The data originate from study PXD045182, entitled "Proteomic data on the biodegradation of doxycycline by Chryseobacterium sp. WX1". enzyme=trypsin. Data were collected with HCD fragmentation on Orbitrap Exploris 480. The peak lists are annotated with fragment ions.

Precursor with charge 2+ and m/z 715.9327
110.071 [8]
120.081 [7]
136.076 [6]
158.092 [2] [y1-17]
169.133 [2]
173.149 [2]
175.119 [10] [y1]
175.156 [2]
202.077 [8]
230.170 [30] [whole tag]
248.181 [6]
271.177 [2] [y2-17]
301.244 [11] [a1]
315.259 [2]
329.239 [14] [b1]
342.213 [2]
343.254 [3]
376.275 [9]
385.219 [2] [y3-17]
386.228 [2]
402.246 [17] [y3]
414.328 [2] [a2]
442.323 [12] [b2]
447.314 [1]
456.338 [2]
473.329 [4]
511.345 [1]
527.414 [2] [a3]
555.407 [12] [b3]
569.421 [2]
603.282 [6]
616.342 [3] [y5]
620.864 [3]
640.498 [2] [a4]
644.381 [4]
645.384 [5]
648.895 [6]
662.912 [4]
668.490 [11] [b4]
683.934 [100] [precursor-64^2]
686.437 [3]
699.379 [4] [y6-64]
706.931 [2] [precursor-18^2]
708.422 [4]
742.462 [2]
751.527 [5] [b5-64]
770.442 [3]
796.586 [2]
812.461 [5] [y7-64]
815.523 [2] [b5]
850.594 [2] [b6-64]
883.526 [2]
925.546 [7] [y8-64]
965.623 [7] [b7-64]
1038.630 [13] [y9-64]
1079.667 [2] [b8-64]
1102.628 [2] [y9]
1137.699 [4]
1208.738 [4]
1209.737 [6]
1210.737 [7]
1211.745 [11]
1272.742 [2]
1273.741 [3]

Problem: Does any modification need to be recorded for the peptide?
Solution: Yes, the peptide has a TMT 6/10/11-plex tag on the N-terminus and oxidation on M5.

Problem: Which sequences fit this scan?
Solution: [TMT6plex]-VLLLM[Oxidation]VDNLR
Conf.: 0.99
Not ruled out: -

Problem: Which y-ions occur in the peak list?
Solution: y1, y3, y5 and y9.

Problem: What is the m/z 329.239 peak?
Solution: m/z 329.239 is labelled b1, which refers to the first residue (V), charge 1+.

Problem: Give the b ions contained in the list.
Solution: b1, b2, b3, b4 and b5.

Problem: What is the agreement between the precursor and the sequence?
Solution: Taking 715.9338 as the calculated m/z, the error equals -1.5 ppm.